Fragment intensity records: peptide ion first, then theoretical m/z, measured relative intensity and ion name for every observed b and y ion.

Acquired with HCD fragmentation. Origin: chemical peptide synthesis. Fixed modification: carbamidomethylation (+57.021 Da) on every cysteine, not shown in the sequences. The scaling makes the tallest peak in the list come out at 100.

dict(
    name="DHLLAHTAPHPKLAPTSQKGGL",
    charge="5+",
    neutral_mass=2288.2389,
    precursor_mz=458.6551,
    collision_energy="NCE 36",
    ions=[
    (132.102,14,"y1"),
    (189.123,3,"y2"),
    (240.134,21,"b4(2+)"),
    (246.145,1,"y3"),
    (253.093,100,"b2"),
    (295.169,4,"y6(2+)"),
    (344.182,25,"b6(2+)"),
    (365.189,6,"b10(3+)"),
    (366.177,48,"b3"),
    (374.240,62,"y4"),
    (394.706,16,"b7(2+)"),
    (430.225,15,"b8(2+)"),
    (440.239,5,"b12(3+)"),
    (477.933,2,"b13(3+)"),
    (478.751,7,"b9(2+)"),
    (479.261,21,"b4"),
    (486.280,9,"y10(2+)"),
    (501.288,3,"y15(3+)"),
    (501.612,11,"b14(3+)"),
    (502.298,22,"y5"),
    (547.281,14,"b10(2+)"),
    (550.298,26,"b5"),
    (589.330,42,"y6"),
    (659.854,3,"b12(2+)"),
    (687.357,5,"b6"),
    (690.378,6,"y7"),
    (716.396,2,"b13(2+)"),
    (751.915,2,"b14(2+)"),
    (787.431,2,"y8"),
    (788.405,3,"b7"),
    (859.442,8,"b8"),
    (1093.554,3,"b10")
]
)

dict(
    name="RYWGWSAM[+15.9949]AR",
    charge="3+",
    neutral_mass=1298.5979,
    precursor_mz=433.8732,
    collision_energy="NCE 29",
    ions=[
    (175.119,12,"y1"),
    (232.618,6,"y4(2+)"),
    (246.156,11,"y2"),
    (320.172,10,"b2"),
    (375.180,2,"b5(2+)"),
    (393.191,28,"y3"),
    (418.696,1,"b6(2+)"),
    (464.229,36,"y4"),
    (506.251,15,"b3"),
    (551.261,79,"y5"),
    (563.273,100,"b4"),
    (737.340,4,"y6"),
    (749.352,16,"b5"),
    (836.384,3,"b6")
]
)

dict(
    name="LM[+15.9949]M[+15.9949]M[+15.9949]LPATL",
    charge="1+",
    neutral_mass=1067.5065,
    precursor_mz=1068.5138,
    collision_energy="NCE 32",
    ions=[
    (233.150,4,"y2"),
    (261.127,30,"b2"),
    (401.239,27,"y4"),
    (408.162,95,"b3"),
    (514.324,10,"y5"),
    (555.198,100,"b4"),
    (668.282,21,"b5"),
    (836.371,3,"b7")
]
)

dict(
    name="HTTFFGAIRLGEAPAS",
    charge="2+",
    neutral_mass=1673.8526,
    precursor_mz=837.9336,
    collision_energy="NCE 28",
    ions=[
    (239.114,100,"b2"),
    (274.140,38,"y3"),
    (340.162,6,"b3"),
    (345.177,9,"y4"),
    (487.230,10,"b4"),
    (601.327,2,"b11(2+)"),
    (634.298,10,"b5"),
    (644.325,4,"y7"),
    (665.849,6,"b12(2+)"),
    (691.320,4,"b6"),
    (701.367,14,"b13(2+)"),
    (749.894,4,"b14(2+)"),
    (762.357,5,"b7"),
    (785.412,10,"b15(2+)"),
    (800.426,12,"y8"),
    (875.441,2,"b8"),
    (913.510,7,"y9"),
    (984.547,8,"y10"),
    (1031.542,3,"b9"),
    (1041.569,44,"y11"),
    (1144.626,2,"b10"),
    (1188.637,33,"y12"),
    (1330.690,9,"b12"),
    (1335.706,25,"y13"),
    (1401.727,11,"b13"),
    (1436.753,59,"y14"),
    (1537.801,25,"y15")
]
)

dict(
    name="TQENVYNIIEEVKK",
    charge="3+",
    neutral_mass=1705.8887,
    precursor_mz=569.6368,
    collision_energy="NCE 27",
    ions=[
    (147.113,10,"y1"),
    (230.114,76,"b2"),
    (252.163,1,"y4(2+)"),
    (275.208,11,"y2"),
    (316.684,2,"y5(2+)"),
    (359.156,10,"b3"),
    (373.226,18,"y6(2+)"),
    (374.276,7,"y3"),
    (429.768,8,"y7(2+)"),
    (473.199,8,"b4"),
    (486.790,11,"y8(2+)"),
    (503.319,12,"y4"),
    (568.322,26,"y9(2+)"),
    (572.267,34,"b5"),
    (617.856,11,"y10(2+)"),
    (632.361,48,"y5"),
    (674.877,23,"y11(2+)"),
    (735.331,7,"b6"),
    (739.398,100,"y12(2+)"),
    (745.445,59,"y6"),
    (803.428,7,"y13(2+)"),
    (849.374,15,"b7"),
    (858.529,14,"y7"),
    (962.458,7,"b8"),
    (972.572,18,"y8"),
    (1075.542,1,"b9"),
    (1135.636,12,"y9"),
    (1204.584,1,"b10"),
    (1234.704,2,"y10"),
    (1348.747,1,"y11")
]
)

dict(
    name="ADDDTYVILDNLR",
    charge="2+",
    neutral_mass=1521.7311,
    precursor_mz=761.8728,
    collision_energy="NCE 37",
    ions=[
    (175.119,28,"y1"),
    (187.071,23,"b2"),
    (288.203,9,"y2"),
    (302.098,17,"b3"),
    (402.246,70,"y3"),
    (417.125,13,"b4"),
    (517.273,31,"y4"),
    (518.173,11,"b5"),
    (630.357,54,"y5"),
    (681.236,5,"b6"),
    (743.441,100,"y6"),
    (780.305,1,"b7"),
    (842.509,84,"y7"),
    (1005.573,48,"y8"),
    (1106.620,16,"y9"),
    (1221.647,6,"y10"),
    (1336.674,4,"y11")
]
)

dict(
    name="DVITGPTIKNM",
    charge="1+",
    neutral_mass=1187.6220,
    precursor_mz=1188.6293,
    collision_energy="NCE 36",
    ions=[
    (215.103,40,"b2"),
    (264.101,19,"y2"),
    (328.187,44,"b3"),
    (392.196,100,"y3"),
    (429.234,50,"b4"),
    (486.256,24,"b5"),
    (505.280,24,"y4"),
    (606.328,3,"y5"),
    (684.356,28,"b7"),
    (703.381,46,"y6"),
    (760.402,56,"y7"),
    (797.440,13,"b8"),
    (861.450,41,"y8"),
    (925.535,3,"b9"),
    (974.534,16,"y9"),
    (1039.578,22,"b10"),
    (1073.602,5,"y10")
]
)

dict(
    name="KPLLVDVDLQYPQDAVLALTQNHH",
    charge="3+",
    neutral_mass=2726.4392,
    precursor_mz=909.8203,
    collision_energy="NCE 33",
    ions=[
    (156.077,60,"y1"),
    (226.155,10,"b2"),
    (293.136,28,"y2"),
    (318.646,2,"y5(2+)"),
    (339.239,13,"b3"),
    (375.188,4,"y6(2+)"),
    (407.179,28,"y3"),
    (410.707,6,"y7(2+)"),
    (440.761,11,"b8(2+)"),
    (452.323,25,"b4"),
    (467.249,13,"y8(2+)"),
    (497.303,8,"b9(2+)"),
    (516.783,2,"y9(2+)"),
    (535.237,20,"y4"),
    (551.392,35,"b5"),
    (561.332,9,"b10(2+)"),
    (636.285,82,"y5"),
    (642.864,8,"b11(2+)"),
    (666.419,21,"b6"),
    (673.844,3,"y12(2+)"),
    (691.390,2,"b12(2+)"),
    (722.371,43,"y13(2+)"),
    (749.369,65,"y6"),
    (755.419,2,"b13(2+)"),
    (765.487,23,"b7"),
    (803.902,12,"y14(2+)"),
    (812.933,13,"b14(2+)"),
    (820.406,100,"y7"),
    (848.451,10,"b15(2+)"),
    (880.514,63,"b8"),
    (897.985,3,"b16(2+)"),
    (933.490,100,"y8"),
    (954.527,2,"b17(2+)"),
    (993.598,41,"b9"),
    (1032.558,34,"y9"),
    (1103.596,25,"y10"),
    (1121.656,83,"b10"),
    (1218.623,24,"y11"),
    (1284.720,70,"b11"),
    (1286.692,5,"b23(2+)"),
    (1346.681,2,"y12"),
    (1443.734,7,"y13")
]
)

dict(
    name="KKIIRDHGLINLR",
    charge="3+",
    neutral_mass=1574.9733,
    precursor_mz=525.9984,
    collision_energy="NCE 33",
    ions=[
    (129.102,99,"b2(2+)"),
    (175.119,28,"y1"),
    (242.186,2,"b4(2+)"),
    (257.197,5,"b2"),
    (288.203,5,"y2"),
    (370.281,2,"b3"),
    (377.750,2,"b6(2+)"),
    (402.246,4,"y3"),
    (411.751,3,"y7(2+)"),
    (446.280,3,"b7(2+)"),
    (469.264,1,"y8(2+)"),
    (474.791,2,"b8(2+)"),
    (515.330,8,"y4"),
    (531.333,3,"b9(2+)"),
    (547.315,4,"y9(2+)"),
    (603.857,25,"y10(2+)"),
    (628.414,3,"y5"),
    (644.896,2,"b11(2+)"),
    (660.399,100,"y11(2+)"),
    (685.436,9,"y6"),
    (724.446,86,"y12(2+)"),
    (822.494,9,"y7"),
    (937.521,1,"y8")
]
)

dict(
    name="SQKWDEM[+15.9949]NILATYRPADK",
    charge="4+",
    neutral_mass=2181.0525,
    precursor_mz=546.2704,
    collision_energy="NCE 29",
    ions=[
    (147.113,15,"y1"),
    (216.098,21,"b2"),
    (262.140,3,"y2"),
    (344.193,2,"b3"),
    (425.725,15,"y7(2+)"),
    (430.230,6,"y4"),
    (461.243,37,"y8(2+)"),
    (470.247,3,"y12(3+)"),
    (517.785,100,"y9(2+)"),
    (518.214,7,"b8(2+)"),
    (530.272,14,"b4"),
    (574.327,13,"y10(2+)"),
    (574.756,2,"b9(2+)"),
    (586.331,3,"y5"),
    (631.349,21,"y11(2+)"),
    (645.299,9,"b5"),
    (656.328,27,"y16(3+)"),
    (679.323,2,"b17(3+)"),
    (704.866,7,"y12(2+)"),
    (749.394,7,"y6"),
    (769.388,4,"y13(2+)"),
    (774.342,7,"b6"),
    (850.442,17,"y7"),
    (919.941,2,"y15(2+)"),
    (921.479,17,"y8"),
    (1034.563,10,"y9")
]
)

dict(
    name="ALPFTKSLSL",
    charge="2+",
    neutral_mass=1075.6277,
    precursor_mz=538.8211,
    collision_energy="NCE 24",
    ions=[
    (132.102,1,"y1"),
    (185.128,4,"b2"),
    (219.134,1,"y2"),
    (282.181,1,"b3"),
    (332.218,1,"y3"),
    (398.234,1,"y7(2+)"),
    (419.250,1,"y4"),
    (429.250,1,"b4"),
    (446.761,100,"y8(2+)"),
    (473.274,1,"b9(2+)"),
    (503.303,1,"y9(2+)"),
    (530.297,1,"b5"),
    (547.345,1,"y5"),
    (648.393,2,"y6"),
    (658.392,1,"b6"),
    (745.424,1,"b7"),
    (795.461,2,"y7"),
    (858.508,1,"b8"),
    (892.514,8,"y8"),
    (945.540,1,"b9")
]
)